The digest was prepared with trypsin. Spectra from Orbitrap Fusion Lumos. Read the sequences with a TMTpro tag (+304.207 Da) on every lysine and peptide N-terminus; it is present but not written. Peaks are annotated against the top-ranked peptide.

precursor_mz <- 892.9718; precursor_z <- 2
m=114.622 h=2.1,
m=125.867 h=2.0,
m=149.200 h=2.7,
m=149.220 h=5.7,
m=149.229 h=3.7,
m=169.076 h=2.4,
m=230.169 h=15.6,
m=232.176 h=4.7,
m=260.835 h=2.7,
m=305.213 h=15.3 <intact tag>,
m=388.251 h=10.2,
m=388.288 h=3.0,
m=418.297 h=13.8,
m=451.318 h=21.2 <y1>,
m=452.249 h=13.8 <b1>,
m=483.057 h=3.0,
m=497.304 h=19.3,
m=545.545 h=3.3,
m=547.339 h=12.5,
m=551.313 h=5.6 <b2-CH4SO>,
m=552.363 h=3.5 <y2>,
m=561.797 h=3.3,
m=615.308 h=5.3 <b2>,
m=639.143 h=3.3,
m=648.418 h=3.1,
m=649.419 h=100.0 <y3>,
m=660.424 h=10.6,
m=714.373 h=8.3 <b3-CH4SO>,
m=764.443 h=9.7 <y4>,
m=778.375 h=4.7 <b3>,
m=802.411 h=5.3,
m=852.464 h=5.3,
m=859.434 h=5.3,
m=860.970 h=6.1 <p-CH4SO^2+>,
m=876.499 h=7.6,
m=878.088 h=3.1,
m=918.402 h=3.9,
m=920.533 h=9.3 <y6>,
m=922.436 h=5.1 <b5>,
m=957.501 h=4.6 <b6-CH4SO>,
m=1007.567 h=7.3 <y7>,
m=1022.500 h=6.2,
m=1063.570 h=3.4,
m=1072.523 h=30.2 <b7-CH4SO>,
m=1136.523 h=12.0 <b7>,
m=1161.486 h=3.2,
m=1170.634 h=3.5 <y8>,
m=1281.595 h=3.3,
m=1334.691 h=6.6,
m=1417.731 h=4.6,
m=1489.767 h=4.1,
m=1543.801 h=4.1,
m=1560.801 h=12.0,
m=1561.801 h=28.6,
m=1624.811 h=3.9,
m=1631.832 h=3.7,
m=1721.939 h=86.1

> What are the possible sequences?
{"M(ox)YYSGVDPTK": "99%"}

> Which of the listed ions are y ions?
y1, y2, y3, y4, y6, y7 and y8.

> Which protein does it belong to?
Ceruloplasmin (Cp, Q61147), residues 533 to 542.

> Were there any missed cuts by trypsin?
There are none.

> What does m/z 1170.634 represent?
m/z 1170.634 is due to y8, that is, the last 8 residues (YSGVDPTK), charge 1+.